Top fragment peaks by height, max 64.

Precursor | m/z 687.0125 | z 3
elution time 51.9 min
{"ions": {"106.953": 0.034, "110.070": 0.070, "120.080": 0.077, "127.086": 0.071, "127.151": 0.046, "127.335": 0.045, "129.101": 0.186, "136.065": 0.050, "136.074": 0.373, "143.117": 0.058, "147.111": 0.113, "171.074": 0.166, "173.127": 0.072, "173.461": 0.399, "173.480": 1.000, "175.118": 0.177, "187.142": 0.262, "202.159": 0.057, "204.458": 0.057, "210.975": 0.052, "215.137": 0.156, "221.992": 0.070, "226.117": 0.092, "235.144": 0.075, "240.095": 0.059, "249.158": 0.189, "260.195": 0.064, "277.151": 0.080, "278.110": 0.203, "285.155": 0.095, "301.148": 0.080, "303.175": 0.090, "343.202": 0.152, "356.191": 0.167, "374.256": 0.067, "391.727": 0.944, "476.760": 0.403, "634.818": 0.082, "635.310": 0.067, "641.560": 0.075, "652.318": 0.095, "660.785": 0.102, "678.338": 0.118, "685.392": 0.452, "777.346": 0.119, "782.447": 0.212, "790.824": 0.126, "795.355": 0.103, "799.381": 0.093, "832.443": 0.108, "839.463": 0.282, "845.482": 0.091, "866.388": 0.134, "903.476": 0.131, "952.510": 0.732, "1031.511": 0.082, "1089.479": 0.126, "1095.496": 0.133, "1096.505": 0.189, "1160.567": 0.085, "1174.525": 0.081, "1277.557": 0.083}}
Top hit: GSVGPDGPAGPAGSP(ox)GPP(ox)GVIGAR (tentative)
Neutral mass: 2058.016 Da
Peak annotations: 175.118 -> y1, 303.175 -> y3, 685.392 -> y7, 343.202 -> y7 2+, 782.447 -> y8, 391.727 -> y8 2+, 839.463 -> y9, 952.510 -> y10, 476.760 -> y10 2+, 301.148 -> b4, 795.355 -> b10, 1277.557 -> b16, 226.117 -> b3-H2O, 777.346 -> b10-H2O, 1089.479 -> b14-H2O

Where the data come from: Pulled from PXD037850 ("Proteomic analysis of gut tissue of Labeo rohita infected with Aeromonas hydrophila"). Organism(s): Labeo rohita. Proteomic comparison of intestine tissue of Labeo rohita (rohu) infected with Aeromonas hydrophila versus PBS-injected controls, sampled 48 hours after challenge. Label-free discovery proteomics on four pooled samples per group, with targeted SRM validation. Sample details: material: intestine tissue; treatment: vehicle (PBS injection); time: 48 hours post infection. For digestion, trypsin was used. Note that the data were acquired on Orbitrap Fusion with HCD fragmentation.